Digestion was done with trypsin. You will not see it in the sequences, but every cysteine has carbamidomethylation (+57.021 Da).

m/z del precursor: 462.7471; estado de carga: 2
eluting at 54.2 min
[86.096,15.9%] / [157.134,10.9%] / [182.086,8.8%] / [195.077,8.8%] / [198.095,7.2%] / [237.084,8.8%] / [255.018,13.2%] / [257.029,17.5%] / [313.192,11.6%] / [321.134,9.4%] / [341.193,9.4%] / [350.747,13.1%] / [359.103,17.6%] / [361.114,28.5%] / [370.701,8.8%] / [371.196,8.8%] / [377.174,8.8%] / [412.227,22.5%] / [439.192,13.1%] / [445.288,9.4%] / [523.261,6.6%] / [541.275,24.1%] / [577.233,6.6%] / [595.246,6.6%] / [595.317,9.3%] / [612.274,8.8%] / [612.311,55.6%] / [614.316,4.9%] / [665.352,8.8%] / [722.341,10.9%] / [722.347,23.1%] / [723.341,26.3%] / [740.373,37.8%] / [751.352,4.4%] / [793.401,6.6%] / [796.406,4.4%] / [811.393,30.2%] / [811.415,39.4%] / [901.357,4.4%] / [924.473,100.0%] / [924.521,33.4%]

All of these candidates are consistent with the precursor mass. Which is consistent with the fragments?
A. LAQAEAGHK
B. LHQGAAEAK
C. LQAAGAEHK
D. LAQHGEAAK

Best fit: A
Matched b and y ion counts: 7 for A, 1 for B, 4 for C and 4 for D.

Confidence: 0.99
Fragment assignments: {"L/I immonium": 86.096, "a2": 157.134, "b3": 313.192, "y3": 341.193, "y4": 412.227, "y5-H2O": 523.261, "y5": 541.275, "y6": 612.311, "y7-H2O": 722.347, "y7-NH3": 723.341, "y7": 740.373, "y8-H2O": 793.401, "y8": 811.415}